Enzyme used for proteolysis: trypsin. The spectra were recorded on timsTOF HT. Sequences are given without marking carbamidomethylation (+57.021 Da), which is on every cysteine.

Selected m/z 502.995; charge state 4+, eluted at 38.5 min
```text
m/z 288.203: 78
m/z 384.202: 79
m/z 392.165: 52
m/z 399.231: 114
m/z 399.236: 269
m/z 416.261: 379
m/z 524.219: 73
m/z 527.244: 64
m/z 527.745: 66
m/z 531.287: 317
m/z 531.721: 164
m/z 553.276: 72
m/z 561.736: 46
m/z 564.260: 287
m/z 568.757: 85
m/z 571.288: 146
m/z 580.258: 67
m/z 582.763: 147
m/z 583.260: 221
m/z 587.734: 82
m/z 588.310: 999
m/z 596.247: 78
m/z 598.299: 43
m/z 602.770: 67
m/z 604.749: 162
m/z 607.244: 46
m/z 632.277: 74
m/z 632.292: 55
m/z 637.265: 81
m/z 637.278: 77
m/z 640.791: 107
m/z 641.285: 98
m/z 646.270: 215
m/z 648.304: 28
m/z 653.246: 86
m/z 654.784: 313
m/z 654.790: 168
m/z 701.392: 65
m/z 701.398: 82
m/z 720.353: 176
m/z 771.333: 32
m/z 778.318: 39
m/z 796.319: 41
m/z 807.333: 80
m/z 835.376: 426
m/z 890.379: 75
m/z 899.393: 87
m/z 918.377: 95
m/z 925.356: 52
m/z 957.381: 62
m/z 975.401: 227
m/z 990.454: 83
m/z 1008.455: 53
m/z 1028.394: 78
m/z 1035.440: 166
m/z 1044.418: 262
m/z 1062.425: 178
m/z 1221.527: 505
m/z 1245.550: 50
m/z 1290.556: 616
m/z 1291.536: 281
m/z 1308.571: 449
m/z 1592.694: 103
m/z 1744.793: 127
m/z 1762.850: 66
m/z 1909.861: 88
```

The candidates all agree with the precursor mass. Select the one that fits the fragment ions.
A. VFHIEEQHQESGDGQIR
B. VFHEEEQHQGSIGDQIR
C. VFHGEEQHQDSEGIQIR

Selected: B, VFHEEEQHQGSIGDQIR. Matched b and y ion counts: 5 for A, 13 for B and 5 for C.

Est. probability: 0.99
Peaks accounted for: 288.203: y2, 384.202: b3, 399.236: y3-NH3, 416.261: y3, 531.287: y4, 571.288: y5-NH3, 582.763: b9++, 588.310: y5, 646.270: b11-NH3++, 654.784: b11++, 701.392: y6, 771.333: b6, 899.393: b7, 1221.527: b10, 1290.556: b11-H2O, 1291.536: b11-NH3, 1308.571: b11, 1744.793: y15-H2O, 1909.861: y16